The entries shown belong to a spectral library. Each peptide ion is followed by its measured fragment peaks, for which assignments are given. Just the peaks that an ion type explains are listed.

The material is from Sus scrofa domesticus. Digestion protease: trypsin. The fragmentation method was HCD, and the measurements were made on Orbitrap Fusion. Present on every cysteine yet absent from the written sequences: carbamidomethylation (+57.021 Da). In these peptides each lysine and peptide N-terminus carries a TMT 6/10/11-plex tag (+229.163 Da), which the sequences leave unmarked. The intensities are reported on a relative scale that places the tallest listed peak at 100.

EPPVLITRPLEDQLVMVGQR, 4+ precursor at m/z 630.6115
[175.12, 21] (y1); [186.09, 7] (int. GQ); [203.12, 21] (int. VM-CO)
[230.17, 20] (tag ion); [231.12, 9] (int. VM); [331.22, 22] (a1)
[343.17, 12] (y3-NH3); [359.21, 75] (b1); [360.20, 35] (y3)
[442.24, 7] (y4-NH3); [456.27, 38] (b2); [459.27, 46] (y4)
[568.36, 9] (b8++); [573.28, 6] (y5-NH3); [590.31, 100] (y5)
[624.39, 9] (a4); [652.39, 39] (b4); [689.38, 57] (y6)
[737.94, 13] (b11++); [765.47, 23] (b5); [795.46, 99] (b12++)
[802.46, 12] (y7); [859.49, 70] (b13++); [916.03, 22] (b14++)
ID confidence: very high, 99%

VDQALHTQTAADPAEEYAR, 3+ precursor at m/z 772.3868
[110.07, 43] (H immonium); [175.12, 19] (y1); [230.17, 29] (tag ion)
[444.26, 12] (b2); [447.25, 11] (b6++); [488.77, 17] (b7-H2O++)
[497.78, 8] (b7++); [538.26, 11] (y4); [572.32, 23] (b3)
[603.32, 10] (b9-H2O++); [615.36, 8] (a4); [643.36, 50] (b4)
[728.45, 9] (a5); [740.89, 10] (b12++); [756.44, 64] (b5)
[818.37, 5] (y7-NH3); [835.39, 100] (y7); [1021.45, 6] (y9)
[1092.49, 7] (y10)
ID confidence: very high, 99%